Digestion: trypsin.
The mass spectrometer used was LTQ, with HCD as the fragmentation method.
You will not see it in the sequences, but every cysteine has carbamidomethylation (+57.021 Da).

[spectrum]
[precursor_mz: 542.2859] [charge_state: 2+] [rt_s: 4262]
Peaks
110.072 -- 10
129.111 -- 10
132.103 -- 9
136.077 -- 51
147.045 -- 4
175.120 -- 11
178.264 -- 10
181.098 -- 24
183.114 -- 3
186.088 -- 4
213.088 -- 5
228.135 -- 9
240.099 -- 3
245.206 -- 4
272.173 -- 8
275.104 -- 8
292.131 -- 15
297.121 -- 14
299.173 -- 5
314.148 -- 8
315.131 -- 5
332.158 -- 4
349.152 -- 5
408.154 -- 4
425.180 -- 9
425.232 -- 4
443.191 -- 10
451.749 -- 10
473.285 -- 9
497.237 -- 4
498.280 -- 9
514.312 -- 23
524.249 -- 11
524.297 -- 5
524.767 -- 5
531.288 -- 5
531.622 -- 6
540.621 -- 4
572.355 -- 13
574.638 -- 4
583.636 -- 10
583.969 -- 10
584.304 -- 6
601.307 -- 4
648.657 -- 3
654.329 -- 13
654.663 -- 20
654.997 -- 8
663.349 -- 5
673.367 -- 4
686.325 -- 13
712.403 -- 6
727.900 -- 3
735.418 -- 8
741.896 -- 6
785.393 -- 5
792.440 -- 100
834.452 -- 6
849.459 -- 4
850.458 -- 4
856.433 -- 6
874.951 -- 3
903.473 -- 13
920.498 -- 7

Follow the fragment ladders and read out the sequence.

Since the precursor at m/z 542.2859 has charge 2+, its neutral mass is 1082.557 Da.

Beginning at water plus a proton (19.018), read the y ions from the C-terminus:
y1 175.120: +156.102 = R
y? 473.285: +298.165 = a gap, left open
y? 572.355: +99.070 = V
y? 735.418: +163.063 = Y
y? 792.440: +57.022 = G
y? 920.498: +128.058 = Q
Delta mass, final y ion to intact peptide (MH+): 163.07 = Y

b-ion series, N-terminus onward, starting at 1.007 (a proton):
b2 292.131: +291.124 = a gap that fits Q + Y (order open)
b3 349.152: +57.021 = G

Combined: YQGYV{298.165}R. These steps give only the mass of each gap.

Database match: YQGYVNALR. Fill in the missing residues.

298.165: NAL, 298.164 by calculation
Whole peptide: calculated 1082.551 Da, measured 1082.557.

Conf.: 99%
Ion assignments:
136.077,imm Y
175.120,y1
275.104,b2-NH3
292.131,b2
299.173,NAL internal
349.152,b3
473.285,y4
572.355,y5
735.418,y6
792.440,y7
903.473,y8-NH3
920.498,y8